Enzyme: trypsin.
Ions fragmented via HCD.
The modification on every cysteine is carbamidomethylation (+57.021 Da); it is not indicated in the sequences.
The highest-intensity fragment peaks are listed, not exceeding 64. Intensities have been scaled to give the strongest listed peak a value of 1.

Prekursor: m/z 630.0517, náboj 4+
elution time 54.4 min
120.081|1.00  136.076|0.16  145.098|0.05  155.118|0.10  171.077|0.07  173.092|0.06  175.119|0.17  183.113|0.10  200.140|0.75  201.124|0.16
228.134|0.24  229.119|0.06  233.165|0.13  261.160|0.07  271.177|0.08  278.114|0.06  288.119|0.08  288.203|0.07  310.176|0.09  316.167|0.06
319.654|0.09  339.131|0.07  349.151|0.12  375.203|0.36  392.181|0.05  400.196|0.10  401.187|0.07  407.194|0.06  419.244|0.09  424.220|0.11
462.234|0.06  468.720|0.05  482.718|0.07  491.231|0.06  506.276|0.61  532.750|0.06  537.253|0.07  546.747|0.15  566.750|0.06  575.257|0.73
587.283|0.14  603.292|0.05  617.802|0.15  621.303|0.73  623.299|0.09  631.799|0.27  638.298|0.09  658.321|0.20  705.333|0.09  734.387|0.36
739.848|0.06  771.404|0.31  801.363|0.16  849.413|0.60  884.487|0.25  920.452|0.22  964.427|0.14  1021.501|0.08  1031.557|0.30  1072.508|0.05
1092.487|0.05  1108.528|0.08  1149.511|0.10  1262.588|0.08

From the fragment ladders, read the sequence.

For precursor m/z 630.0517 and charge 4+: neutral mass 2516.178 Da.

Starting from water plus a proton (19.018), the y series reads from the C-terminus:
y1 175.119: +156.101 = R
y2 288.203: +113.084 = L/I
y3 419.244: +131.041 = M
y4 506.276: +87.032 = S
y5 621.303: +115.027 = D
y6 734.387: +113.084 = L/I
y7 849.413: +115.026 = D
y8 920.452: +71.039 = A
y9 1021.501: +101.049 = T
y10 1108.528: +87.027 = S
Between the last y ion and the whole peptide (MH+): 1408.66 = a gap of unknown composition

Beginning at a proton (1.007), read the b ions from the N-terminus:
b? 400.196: +399.189 = a gap of unknown composition
b? 537.253: +137.057 = H
b? 638.298: +101.045 = T
b? 801.363: +163.065 = Y
b? 964.427: +163.064 = Y
b? 1092.487: +128.060 = Q
b? 1149.511: +57.024 = G
b? 1262.588: +113.077 = L/I

The complement of y 1108.528 lies 147.08 from b 1262.588: F

The steps fix [399.189]HTYYQGLFSTADLDSMLR, where a mass stands for residues that they leave open. I and L are not distinguished.

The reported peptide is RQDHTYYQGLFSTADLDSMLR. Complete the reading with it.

RQD accounts for the 399.189 gap (calc. 399.187).
The peptide's calculated mass is 2516.175 Da.

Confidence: very high, 99%
Identified fragments: 120.081 (imm. F); 575.257 (b9(2+)); 621.303 (y5); 506.276 (y4); 849.413 (y7); 734.387 (y6); 631.799 (b10(2+)); 920.452 (y8); 175.119 (y1); 801.363 (b6); 136.076 (imm. Y); 201.124 (internal DL-CO); 546.747 (b8(2+)); 964.427 (b7); 233.165 (internal LF-CO); 349.151 (internal YQG); 400.196 (b3); 1149.511 (b9); 319.654 (b5(2+)); 638.298 (b5); 705.333 (b11(2+)); 419.244 (y3); 271.177 (y2-NH3); 1021.501 (y9); 1262.588 (b10); 288.119 (internal TAD); 1108.528 (y10); 537.253 (b4); 261.160 (internal LF); 482.718 (b7(2+)); 288.203 (y2); 401.187 (b6(2+)); 173.092 (internal TA); 229.119 (internal DL); 739.848 (b12-H2O(2+)); 407.194 (internal FSTA); 462.234 (internal YQGL); 1092.487 (b8); 392.181 (b6-H2O(2+)); 145.098 (internal TA-CO); 603.292 (y5-H2O)